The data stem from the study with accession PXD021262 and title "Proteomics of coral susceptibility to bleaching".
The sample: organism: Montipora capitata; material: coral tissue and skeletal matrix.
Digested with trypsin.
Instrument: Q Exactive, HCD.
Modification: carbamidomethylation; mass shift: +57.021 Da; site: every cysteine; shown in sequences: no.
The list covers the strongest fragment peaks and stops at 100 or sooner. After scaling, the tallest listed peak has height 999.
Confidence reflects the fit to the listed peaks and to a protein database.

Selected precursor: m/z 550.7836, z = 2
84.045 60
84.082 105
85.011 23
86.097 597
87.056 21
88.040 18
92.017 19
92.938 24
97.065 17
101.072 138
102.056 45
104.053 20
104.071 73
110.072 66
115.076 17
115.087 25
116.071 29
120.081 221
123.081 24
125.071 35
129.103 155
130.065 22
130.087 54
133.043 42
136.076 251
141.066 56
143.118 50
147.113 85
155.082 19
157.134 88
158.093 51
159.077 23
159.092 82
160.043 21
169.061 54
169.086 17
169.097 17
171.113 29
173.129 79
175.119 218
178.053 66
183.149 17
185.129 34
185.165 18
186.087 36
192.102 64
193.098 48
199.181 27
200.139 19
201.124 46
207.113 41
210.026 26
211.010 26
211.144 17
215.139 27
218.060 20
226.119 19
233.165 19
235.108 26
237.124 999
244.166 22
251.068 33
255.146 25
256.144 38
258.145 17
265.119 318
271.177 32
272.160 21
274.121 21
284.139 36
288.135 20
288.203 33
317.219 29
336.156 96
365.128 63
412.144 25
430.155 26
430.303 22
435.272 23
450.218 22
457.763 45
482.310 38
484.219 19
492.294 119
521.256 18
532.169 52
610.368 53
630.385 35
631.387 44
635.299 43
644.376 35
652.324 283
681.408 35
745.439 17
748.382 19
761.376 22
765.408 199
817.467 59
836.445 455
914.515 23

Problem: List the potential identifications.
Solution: TYALCGFIR
Probability: 0.99
Next best: none

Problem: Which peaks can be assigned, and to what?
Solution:
86.097  imm(L/I)
120.081  imm(F)
133.043  imm(C(cam))
136.076  imm(Y)
157.134  AL-CO internal
158.093  y1-NH3
175.119  y1
185.129  AL internal
207.113  YA-CO internal
218.060  CG internal
235.108  YA internal
237.124  a2
265.119  b2
271.177  y2-NH3
274.121  LC internal
288.203  y2
336.156  b3
365.128  CGF internal
435.272  y3
492.294  y4
635.299  y5-NH3
652.324  y5
748.382  y6-NH3
765.408  y6
836.445  y7

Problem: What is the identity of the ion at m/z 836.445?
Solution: The signal at m/z 836.445 is annotated y7: the last 7 residues (ALCGFIR), charge 1+.

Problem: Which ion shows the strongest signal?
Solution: The annotation at m/z 237.124 is a2, which stands for the first 2 residues (TY), charge 1+, minus CO.

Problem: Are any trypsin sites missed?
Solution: None present.

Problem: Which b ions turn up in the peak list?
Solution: b2 and b3.